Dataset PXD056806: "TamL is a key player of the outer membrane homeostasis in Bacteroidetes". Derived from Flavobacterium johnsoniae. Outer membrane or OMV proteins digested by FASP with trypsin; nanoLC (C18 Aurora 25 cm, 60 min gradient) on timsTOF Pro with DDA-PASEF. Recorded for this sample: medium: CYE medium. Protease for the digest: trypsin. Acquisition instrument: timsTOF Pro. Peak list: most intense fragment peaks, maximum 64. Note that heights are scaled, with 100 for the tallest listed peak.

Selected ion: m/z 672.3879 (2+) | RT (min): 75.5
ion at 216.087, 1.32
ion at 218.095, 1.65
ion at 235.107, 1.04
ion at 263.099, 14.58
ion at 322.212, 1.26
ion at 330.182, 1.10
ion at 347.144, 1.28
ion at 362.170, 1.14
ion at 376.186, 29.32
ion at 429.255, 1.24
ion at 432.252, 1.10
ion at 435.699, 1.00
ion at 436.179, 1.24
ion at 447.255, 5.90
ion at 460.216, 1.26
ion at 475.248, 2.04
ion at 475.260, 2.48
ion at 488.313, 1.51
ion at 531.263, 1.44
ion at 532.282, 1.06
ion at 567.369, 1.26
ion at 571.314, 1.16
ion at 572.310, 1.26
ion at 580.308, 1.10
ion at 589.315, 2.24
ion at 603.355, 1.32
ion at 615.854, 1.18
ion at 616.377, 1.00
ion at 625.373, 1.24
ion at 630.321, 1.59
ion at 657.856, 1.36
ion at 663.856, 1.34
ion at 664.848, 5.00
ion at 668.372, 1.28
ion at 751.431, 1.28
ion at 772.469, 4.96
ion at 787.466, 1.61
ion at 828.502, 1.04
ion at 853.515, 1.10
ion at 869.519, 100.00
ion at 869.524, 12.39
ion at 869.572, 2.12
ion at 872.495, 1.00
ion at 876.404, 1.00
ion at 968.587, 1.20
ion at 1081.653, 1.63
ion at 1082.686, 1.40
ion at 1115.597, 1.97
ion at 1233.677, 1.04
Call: FDLVPVGQLVTR
Estimated confidence: 99%
PTMs: none
Chemical formula: C62H102N16O17
Error: +0.3 ppm
Share of listed intensity explained: 69%
Termini: one end was not made by the enzyme
Order taken from the database: F1-D2, V6-G7, L9-R12
Annotated peaks: a2 = 235.11, b2 = 263.10, b3 = 376.19, b4 = 475.26, y4 = 488.31, b5 = 572.31, y5 = 616.38, y7 = 772.47, y8 = 869.52, y9 = 968.59, y10 = 1081.65